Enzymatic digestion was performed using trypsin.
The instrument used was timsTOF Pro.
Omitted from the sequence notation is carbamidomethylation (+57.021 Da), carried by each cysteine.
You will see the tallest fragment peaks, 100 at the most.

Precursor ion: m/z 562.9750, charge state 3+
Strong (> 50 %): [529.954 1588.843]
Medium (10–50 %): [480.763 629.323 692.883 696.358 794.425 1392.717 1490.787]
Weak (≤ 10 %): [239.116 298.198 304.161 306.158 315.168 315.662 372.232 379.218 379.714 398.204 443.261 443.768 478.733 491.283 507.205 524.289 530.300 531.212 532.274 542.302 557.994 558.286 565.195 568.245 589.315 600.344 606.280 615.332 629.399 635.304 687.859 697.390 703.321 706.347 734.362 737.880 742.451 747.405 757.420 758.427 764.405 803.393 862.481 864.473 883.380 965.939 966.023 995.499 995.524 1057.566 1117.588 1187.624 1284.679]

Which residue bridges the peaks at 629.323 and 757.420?
The spacing comes out at 128.097. That corresponds to lysine (K), residue mass 128.095.

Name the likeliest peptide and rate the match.
1. VPVYLDDKKPIDER [99%]

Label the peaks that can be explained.
304.16 is y2, 532.27 is y4, 629.32 is y5, 315.17 is y5^2, 757.42 is y6, 379.22 is y6^2, 443.26 is y7^2, 558.29 is y9^2, 696.36 is y11^2, 1490.79 is y12, 794.43 is y13^2, 529.95 is y13^3, 306.16 is y5-H2O^2, 687.86 is y11-NH3^2, 507.21 is int YLDD